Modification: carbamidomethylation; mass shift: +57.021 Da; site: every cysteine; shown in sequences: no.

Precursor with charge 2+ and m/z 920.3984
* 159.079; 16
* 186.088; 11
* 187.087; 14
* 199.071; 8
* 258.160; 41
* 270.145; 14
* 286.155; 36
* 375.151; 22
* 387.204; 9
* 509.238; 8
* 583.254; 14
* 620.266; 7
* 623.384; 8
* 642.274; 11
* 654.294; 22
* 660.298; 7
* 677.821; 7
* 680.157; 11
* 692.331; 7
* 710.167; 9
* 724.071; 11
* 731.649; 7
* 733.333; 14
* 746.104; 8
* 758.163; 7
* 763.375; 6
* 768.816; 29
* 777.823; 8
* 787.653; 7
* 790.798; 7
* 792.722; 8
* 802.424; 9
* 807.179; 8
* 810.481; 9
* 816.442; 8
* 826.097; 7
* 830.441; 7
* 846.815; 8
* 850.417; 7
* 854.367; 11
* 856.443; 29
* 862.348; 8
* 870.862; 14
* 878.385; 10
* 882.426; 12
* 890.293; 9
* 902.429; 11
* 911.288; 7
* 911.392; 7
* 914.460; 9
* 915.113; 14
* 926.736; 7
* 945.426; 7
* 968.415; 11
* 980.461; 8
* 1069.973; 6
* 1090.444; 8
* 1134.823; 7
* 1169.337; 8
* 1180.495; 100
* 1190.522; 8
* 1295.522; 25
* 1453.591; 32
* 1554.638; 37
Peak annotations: 583.25 is y4, 654.29 is y5 +A, 854.37 is y7 +AE, 968.42 is y8 +N, 1180.50 is y10 +PD, 1295.52 is y11 +D, 1453.59 is y13 +GT, 1554.64 is y14 +T, 777.82 is y14++, 870.86 is y15++ +W, 286.16 is b2 +VW, 387.20 is b3 +T, 660.30 is b6 +GTD, 768.82 is y14-H2O++, 862.35 is y15-NH3++, 258.16 is a2, 911.39 is precursor-H2O++, 186.09 is internal-NA, 375.15 is internal-TGTD
Call: VWTGTDPDNAEACEFK
Reliability: confident, 99%
Molecular formula: C79H114N20O29S | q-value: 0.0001 | Protein match: MA3 domain-containing protein (TGME49_286750, A0A125YUI4) | Order taken from the database: G4-T5, P7-D8, A10-E11, C13-K16

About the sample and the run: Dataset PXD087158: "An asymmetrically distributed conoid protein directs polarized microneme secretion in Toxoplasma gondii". Organism of origin: Toxoplasma gondii ME49. Biotinylated proteins enriched on streptavidin magnetic beads, separated by SDS-PAGE, in-gel reduced, alkylated and trypsin-digested; peptides analysed by LC-MS/MS on Orbitrap Astral and Orbitrap Eclipse. Proteins were cut into peptides with trypsin.